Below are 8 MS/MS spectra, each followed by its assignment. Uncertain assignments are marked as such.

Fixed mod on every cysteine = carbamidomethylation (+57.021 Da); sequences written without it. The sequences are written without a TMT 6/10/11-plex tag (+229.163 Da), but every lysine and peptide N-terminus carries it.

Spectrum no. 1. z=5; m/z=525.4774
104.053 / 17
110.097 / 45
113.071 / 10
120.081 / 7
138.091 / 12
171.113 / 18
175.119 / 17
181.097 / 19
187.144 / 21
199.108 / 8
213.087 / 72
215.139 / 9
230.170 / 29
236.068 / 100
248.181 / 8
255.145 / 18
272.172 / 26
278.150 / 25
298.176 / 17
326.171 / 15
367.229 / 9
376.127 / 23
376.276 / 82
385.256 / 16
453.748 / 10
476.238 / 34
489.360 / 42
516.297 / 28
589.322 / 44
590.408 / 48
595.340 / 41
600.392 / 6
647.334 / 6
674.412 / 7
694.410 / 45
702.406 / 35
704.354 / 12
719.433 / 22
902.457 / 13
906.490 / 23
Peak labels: 175.12: y1, 272.17: y2, 385.26: y3, 516.30: y4, 647.33: y5, 704.35: y6, 902.46: y8, 367.23: b1, 595.34: b3, 298.18: b3(2+), 694.41: b4, 906.49: b6, 453.75: b6(2+), 255.15: y2-17, 326.17: internal PDI, 376.13: internal T(+79.97)PP, 104.05: immonium M, 230.17: intact tag
Candidate peptides:
  HLDVPDIIIT(+79.97)PPTPTGMMLPR | 0.65
  HLDVPDIIITPPT(+79.97)PTGMMLPR | 0.35

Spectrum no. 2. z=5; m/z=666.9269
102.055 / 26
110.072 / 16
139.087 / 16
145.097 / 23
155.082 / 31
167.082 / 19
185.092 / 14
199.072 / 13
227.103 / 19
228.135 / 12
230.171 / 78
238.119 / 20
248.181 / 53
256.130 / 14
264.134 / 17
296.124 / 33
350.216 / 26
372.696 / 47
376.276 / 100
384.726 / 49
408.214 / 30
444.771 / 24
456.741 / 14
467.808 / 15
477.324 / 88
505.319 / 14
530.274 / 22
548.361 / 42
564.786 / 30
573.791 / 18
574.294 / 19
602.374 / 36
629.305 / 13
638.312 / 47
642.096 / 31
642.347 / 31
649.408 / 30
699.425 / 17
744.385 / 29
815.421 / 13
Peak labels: -
Candidate peptides: unknown

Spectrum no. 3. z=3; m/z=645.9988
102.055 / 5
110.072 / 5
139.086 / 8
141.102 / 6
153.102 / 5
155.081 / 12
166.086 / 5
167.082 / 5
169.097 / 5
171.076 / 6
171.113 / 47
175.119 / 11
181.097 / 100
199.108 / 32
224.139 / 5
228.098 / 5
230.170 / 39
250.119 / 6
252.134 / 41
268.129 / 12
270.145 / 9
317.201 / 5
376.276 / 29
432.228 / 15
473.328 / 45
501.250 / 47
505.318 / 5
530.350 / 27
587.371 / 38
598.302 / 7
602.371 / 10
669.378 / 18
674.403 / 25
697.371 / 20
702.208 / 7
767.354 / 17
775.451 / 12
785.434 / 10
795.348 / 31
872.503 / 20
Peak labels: 376.28: y1, 473.33: y2, 530.35: y3, 587.37: y4, 674.40: y5, 775.45: y6, 872.50: y7, 669.38: y12(2+), 317.20: b1, 432.23: b2, 795.35: b5, 501.25: b3-98, 598.30: b4-98, 697.37: b5-98, 767.35: a5, 141.10: internal AP-28, 155.08: internal GP, 169.10: internal AP, 171.11: internal PT-28, 181.10: internal PT-18, 199.11: internal PT, 252.13: internal PTA-18, 270.15: internal PTA, 230.17: intact tag
Candidate peptides:
  SDS(+79.97)PVPTAPTSGGPK | 0.99
Modifications: phosphorylation on S3
Monoisotopic mass: 1934.9756 Da
Error: -0.5 ppm

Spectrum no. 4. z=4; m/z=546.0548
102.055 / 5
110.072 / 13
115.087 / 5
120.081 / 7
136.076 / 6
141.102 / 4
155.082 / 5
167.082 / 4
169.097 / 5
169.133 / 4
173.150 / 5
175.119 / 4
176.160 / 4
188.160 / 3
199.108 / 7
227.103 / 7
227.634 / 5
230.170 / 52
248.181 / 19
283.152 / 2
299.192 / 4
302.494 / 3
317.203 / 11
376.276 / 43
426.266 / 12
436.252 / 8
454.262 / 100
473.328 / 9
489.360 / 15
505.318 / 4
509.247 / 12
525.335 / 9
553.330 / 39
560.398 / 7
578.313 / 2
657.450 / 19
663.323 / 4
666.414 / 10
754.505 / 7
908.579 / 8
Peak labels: 376.28: y1, 489.36: y2, 560.40: y3, 657.45: y4, 754.51: y5, 908.58: y7, 317.20: b1, 454.26: b2, 227.63: b2(2+), 553.33: b3, 666.41: b4, 436.25: b2-18, 426.27: a2, 525.34: a3, 141.10: internal PA-28, 155.08: internal PG, 169.10: internal PA, 199.11: internal PE-28, 227.10: internal PE, 102.06: immonium E, 110.07: immonium H, 230.17: intact tag
Candidate peptides:
  SHVLPEGRS(+79.97)PGPPALK with an M+1 precursor | 0.99
Modifications: phosphorylation on S9
Monoisotopic mass: 2179.1920 Da

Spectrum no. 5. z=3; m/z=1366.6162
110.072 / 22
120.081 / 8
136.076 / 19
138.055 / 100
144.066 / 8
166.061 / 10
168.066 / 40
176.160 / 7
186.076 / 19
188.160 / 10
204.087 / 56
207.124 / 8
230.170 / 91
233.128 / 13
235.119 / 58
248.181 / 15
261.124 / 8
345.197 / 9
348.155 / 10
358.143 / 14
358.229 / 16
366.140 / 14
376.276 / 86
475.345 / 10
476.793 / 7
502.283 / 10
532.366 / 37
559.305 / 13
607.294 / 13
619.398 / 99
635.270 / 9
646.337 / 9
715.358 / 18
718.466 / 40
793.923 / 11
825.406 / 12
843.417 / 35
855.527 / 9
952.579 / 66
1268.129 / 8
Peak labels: -
Candidate peptides: unknown

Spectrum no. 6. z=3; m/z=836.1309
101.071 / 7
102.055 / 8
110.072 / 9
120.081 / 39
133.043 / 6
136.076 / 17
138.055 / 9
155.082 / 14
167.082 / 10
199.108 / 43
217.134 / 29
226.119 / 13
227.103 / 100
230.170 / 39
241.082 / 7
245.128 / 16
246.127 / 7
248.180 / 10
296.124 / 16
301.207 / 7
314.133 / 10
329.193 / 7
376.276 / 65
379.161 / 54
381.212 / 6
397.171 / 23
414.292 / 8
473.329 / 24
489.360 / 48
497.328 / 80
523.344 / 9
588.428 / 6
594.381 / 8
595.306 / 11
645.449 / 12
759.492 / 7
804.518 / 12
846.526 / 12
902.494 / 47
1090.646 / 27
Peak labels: 376.28: y1, 489.36: y2, 588.43: y3, 645.45: y4, 759.49: y5, 846.53: y6, 1090.65: y8, 301.21: b1, 414.29: b2, 595.31: b3, 902.49: b6, 497.33: b3-98, 594.38: b4-98, 804.52: b6-98, 199.11: internal PE-28, 217.13: internal PF-28, 227.10: internal PE, 245.13: internal PF, 296.12: internal PES-18, 314.13: internal PES, 102.06: immonium E, 120.08: immonium F, 230.17: intact tag
Candidate peptides:
  AIT(+79.97)PPLPESTVPFSNGVLK with an M+1 precursor | 0.99
Modifications: phosphorylation on T3
Monoisotopic mass: 2504.3697 Da

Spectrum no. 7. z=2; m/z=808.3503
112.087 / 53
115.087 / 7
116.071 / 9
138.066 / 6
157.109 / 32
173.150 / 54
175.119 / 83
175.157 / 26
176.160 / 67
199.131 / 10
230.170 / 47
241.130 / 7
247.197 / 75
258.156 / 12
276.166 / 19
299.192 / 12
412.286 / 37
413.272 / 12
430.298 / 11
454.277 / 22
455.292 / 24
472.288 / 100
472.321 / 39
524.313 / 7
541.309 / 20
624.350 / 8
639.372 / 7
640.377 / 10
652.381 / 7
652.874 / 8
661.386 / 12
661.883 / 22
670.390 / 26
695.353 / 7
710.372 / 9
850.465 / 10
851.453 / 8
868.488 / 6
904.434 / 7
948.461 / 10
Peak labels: 175.12: y1, 276.17: y2, 472.29: y4, 157.11: y1-18, 258.16: y2-18, 454.28: y4-18, 541.31: y5-98, 455.29: b2-98, 112.09: immonium R-17, 230.17: intact tag
Candidate peptides:
  S(+79.97)RS(+79.97)RTS(+79.97)PVTR | 0.45
  S(+79.97)RSRT(+79.97)S(+79.97)PVTR | 0.40
  SRS(+79.97)RT(+79.97)S(+79.97)PVTR | 0.10

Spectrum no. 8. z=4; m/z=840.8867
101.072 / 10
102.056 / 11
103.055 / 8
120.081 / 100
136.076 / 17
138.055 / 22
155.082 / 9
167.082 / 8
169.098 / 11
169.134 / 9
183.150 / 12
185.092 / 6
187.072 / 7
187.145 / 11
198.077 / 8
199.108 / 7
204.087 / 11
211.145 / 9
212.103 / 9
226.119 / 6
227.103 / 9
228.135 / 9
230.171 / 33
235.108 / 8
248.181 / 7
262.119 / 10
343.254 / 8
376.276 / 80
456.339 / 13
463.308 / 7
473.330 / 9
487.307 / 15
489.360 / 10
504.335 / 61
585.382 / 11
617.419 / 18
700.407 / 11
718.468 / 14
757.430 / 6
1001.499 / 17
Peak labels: -
Candidate peptides: unassigned

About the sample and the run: The biological material was derived from Homo sapiens. The study examines how estrogen signaling in breast cancer cells acts upstream and downstream of mTORC1 by comparing phosphoproteomes of cells treated with estrogen alone or with estrogen plus the mTOR inhibitor rapamycin. The samples were TMT-labelled and pooled, and each run holds all conditions mixed. Instrument: Q Exactive.